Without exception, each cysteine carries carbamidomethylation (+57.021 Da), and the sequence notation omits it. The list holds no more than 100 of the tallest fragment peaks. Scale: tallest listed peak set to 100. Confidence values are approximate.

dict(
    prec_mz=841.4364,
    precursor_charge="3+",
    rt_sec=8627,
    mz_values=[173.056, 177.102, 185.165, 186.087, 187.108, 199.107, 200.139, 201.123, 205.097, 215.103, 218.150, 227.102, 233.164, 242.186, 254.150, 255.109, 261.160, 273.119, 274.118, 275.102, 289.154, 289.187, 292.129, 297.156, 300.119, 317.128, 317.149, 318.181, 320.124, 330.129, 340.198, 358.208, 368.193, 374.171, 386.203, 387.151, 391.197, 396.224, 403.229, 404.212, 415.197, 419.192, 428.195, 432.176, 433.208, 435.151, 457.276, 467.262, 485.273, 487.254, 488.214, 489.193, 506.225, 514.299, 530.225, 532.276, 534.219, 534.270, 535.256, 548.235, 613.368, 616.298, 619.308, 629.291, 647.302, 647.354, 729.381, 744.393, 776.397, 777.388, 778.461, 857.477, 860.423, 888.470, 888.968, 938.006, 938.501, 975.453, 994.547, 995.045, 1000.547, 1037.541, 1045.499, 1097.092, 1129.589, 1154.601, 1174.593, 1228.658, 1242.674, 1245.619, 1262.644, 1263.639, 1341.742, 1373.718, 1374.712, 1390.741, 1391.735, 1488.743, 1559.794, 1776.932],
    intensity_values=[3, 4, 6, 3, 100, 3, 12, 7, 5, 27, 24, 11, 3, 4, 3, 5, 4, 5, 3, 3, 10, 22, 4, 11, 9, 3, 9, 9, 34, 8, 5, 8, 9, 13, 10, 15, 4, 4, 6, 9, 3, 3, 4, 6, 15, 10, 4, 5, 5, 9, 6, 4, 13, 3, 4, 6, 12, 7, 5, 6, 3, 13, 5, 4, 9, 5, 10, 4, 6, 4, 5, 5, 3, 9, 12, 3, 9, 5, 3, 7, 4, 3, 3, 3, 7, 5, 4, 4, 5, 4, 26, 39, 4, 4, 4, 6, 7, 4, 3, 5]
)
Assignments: 218.150 (y2), 289.187 (y3), 404.212 (y4), 535.256 (y5), 777.388 (y7), 1037.541 (y9), 1263.639 (y11), 1391.735 (y12), 1776.932 (y17), 888.968 (y17++), 938.501 (y18++), 995.045 (y19++), 1097.092 (y21++), 1154.601 (y22++), 215.103 (b2), 330.129 (b3), 387.151 (b4), 534.219 (b5), 647.302 (b6), 860.423 (b9), 200.139 (y2-H2O), 201.123 (y2-NH3), 386.203 (y4-H2O), 1245.619 (y11-H2O), 1373.718 (y12-H2O), 1374.712 (y12-NH3), 744.393 (y13-NH3++), 629.291 (b6-H2O), 187.108 (a2), 506.225 (a5), 619.308 (a6), 173.056 (internal-DG), 177.102 (internal-GF-CO), 186.087 (internal-GGA), 199.107 (internal-PE-CO), 205.097 (internal-GF), 227.102 (internal-PE), 233.164 (internal-FL-CO), 242.186 (internal-LK), 261.160 (internal-FL), 273.119 (internal-GGAS), 318.181 (internal-GFL), 320.124 (internal-DGF), 374.171 (internal-PEF), 419.192 (internal-VDGF), 433.208 (internal-DGFL), 487.254 (internal-PEFI), 616.298 (internal-PEFIE), 729.381 (internal-PEFIEI)
Ranked matches: {"DVDGFLVGGASLKPEFIEIMN[+0.9840]AKA": "25%", "other": "75%"}
Measured neutral mass: 2521.287 Da

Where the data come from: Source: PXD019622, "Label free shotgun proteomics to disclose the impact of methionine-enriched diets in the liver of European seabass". Source organism: Dicentrarchus labrax. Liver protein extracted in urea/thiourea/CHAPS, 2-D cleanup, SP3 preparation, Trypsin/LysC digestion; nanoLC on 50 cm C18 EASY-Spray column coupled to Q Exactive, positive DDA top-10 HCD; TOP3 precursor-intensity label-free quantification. Sample details: material: liver; time: 85 days of feeding. The digesting enzyme was trypsin. Spectra were acquired on Q Exactive.